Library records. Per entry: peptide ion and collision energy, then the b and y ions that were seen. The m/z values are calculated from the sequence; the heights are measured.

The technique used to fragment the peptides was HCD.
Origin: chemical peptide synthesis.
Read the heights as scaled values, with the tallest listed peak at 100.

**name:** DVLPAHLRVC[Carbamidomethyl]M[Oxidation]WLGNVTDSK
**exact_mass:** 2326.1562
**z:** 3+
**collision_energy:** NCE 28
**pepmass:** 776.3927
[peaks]
MZ 147.113 INT 3 [y1]
MZ 215.103 INT 48 [b2]
MZ 234.145 INT 17 [y2]
MZ 328.187 INT 10 [b3]
MZ 349.172 INT 4 [y3]
MZ 450.219 INT 4 [y4]
MZ 720.352 INT 13 [y7]
MZ 747.871 INT 6 [b12^2+]
MZ 791.379 INT 4 [y13^2+]
MZ 804.413 INT 5 [b13^2+]
MZ 833.436 INT 5 [y8]
MZ 847.921 INT 8 [y14^2+]
MZ 916.451 INT 10 [y15^2+]
MZ 951.969 INT 10 [y16^2+]
MZ 1000.496 INT 100 [y17^2+]
MZ 1019.516 INT 3 [y9]
MZ 1047.517 INT 6 [b18^2+]
MZ 1057.038 INT 9 [y18^2+]
//

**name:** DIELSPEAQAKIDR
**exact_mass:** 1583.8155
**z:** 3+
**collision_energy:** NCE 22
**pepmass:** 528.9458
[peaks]
MZ 229.118 INT 23 [b2]
MZ 358.161 INT 19 [b3]
MZ 401.233 INT 2 [y7^2+]
MZ 471.245 INT 5 [b4]
MZ 514.280 INT 38 [y9^2+]
MZ 557.796 INT 55 [y10^2+]
MZ 614.338 INT 48 [y11^2+]
MZ 678.859 INT 100 [y12^2+]
MZ 1027.553 INT 2 [y9]
//

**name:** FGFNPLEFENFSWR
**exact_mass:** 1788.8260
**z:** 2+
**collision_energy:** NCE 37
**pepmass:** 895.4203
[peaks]
MZ 175.119 INT 20 [y1]
MZ 205.097 INT 33 [b2]
MZ 352.166 INT 13 [b3]
MZ 361.198 INT 10 [y2]
MZ 448.230 INT 16 [y3]
MZ 466.208 INT 9 [b4]
MZ 595.299 INT 12 [y4]
MZ 662.820 INT 4 [y10^2+]
MZ 709.342 INT 36 [y5]
MZ 838.384 INT 29 [y6]
MZ 985.453 INT 81 [y7]
MZ 1114.495 INT 69 [y8]
MZ 1227.579 INT 29 [y9]
MZ 1324.632 INT 100 [y10]
MZ 1438.675 INT 8 [y11]
//

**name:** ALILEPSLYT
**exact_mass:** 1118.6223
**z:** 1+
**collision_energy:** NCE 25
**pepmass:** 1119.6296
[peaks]
MZ 185.128 INT 2 [b2]
MZ 283.129 INT 2 [y2]
MZ 298.213 INT 15 [b3]
MZ 396.213 INT 2 [y3]
MZ 411.297 INT 11 [b4]
MZ 540.339 INT 22 [b5]
MZ 580.298 INT 100 [y5]
MZ 637.392 INT 2 [b6]
MZ 709.340 INT 8 [y6]
MZ 724.424 INT 7 [b7]
MZ 822.424 INT 3 [y7]
MZ 837.508 INT 11 [b8]
MZ 1000.571 INT 9 [b9]
//

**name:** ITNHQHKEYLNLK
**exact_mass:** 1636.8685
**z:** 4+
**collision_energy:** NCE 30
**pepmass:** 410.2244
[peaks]
MZ 147.113 INT 74 [y1]
MZ 215.139 INT 8 [b2]
MZ 260.197 INT 32 [y2]
MZ 374.240 INT 38 [y3]
MZ 437.239 INT 26 [y10^3+]
MZ 454.266 INT 23 [y7^2+]
MZ 475.253 INT 31 [y11^3+]
MZ 487.324 INT 23 [y4]
MZ 494.752 INT 7 [b8^2+]
MZ 497.928 INT 13 [b12^3+]
MZ 508.935 INT 100 [y12^3+]
MZ 522.795 INT 18 [y8^2+]
MZ 576.283 INT 19 [b9^2+]
MZ 586.825 INT 5 [y9^2+]
MZ 650.387 INT 49 [y5]
MZ 655.354 INT 47 [y10^2+]
MZ 689.847 INT 8 [b11^2+]
MZ 712.376 INT 10 [y11^2+]
MZ 779.430 INT 60 [y6]
MZ 907.525 INT 21 [y7]
MZ 1044.584 INT 13 [y8]
//

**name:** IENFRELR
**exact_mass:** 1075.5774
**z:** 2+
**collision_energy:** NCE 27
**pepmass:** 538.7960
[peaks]
MZ 175.119 INT 17 [y1]
MZ 288.203 INT 100 [y2]
MZ 417.733 INT 50 [y6^2+]
MZ 789.389 INT 83 [b6]
//

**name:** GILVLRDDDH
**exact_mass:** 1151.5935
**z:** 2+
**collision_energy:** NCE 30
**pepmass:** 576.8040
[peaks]
MZ 156.077 INT 70 [y1]
MZ 171.113 INT 29 [b2]
MZ 271.104 INT 41 [y2]
MZ 284.197 INT 45 [b3]
MZ 383.265 INT 11 [b4]
MZ 385.675 INT 4 [y6^2+]
MZ 386.131 INT 7 [y3]
MZ 435.209 INT 26 [y7^2+]
MZ 491.751 INT 100 [y8^2+]
MZ 501.158 INT 5 [y4]
MZ 548.293 INT 11 [y9^2+]
MZ 652.450 INT 4 [b6]
MZ 657.259 INT 15 [y5]
MZ 767.477 INT 10 [b7]
MZ 770.343 INT 47 [y6]
MZ 869.411 INT 49 [y7]
MZ 882.504 INT 40 [b8]
MZ 982.495 INT 44 [y8]
MZ 997.531 INT 69 [b9]
//

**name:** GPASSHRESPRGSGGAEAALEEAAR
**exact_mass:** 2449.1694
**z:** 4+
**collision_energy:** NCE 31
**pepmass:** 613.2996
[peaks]
MZ 155.081 INT 9 [b2]
MZ 175.119 INT 10 [y1]
MZ 226.119 INT 4 [b3]
MZ 246.156 INT 7 [y2]
MZ 317.193 INT 20 [y3]
MZ 336.162 INT 6 [b10^3+]
MZ 344.685 INT 8 [y6^2+]
MZ 380.203 INT 2 [y7^2+]
MZ 446.236 INT 46 [y4]
MZ 497.906 INT 5 [b16^3+]
MZ 540.921 INT 28 [b17^3+]
MZ 564.600 INT 17 [b18^3+]
MZ 575.278 INT 92 [y5]
MZ 581.789 INT 2 [b11^2+]
MZ 588.279 INT 5 [b19^3+]
MZ 684.339 INT 2 [y20^3+]
MZ 688.362 INT 51 [y6]
MZ 710.837 INT 7 [b15^2+]
MZ 713.349 INT 4 [y21^3+]
MZ 742.360 INT 14 [y22^3+]
MZ 746.356 INT 35 [b16^2+]
MZ 759.400 INT 25 [y7]
MZ 766.039 INT 37 [y23^3+]
MZ 771.387 INT 1 [y16^2+]
MZ 798.390 INT 2 [y24^3+]
MZ 810.877 INT 100 [b17^2+]
MZ 822.385 INT 1 [b8]
MZ 830.437 INT 8 [y8]
MZ 846.396 INT 68 [b18^2+]
MZ 881.914 INT 82 [b19^2+]
MZ 938.456 INT 9 [b20^2+]
MZ 1002.978 INT 2 [b21^2+]
//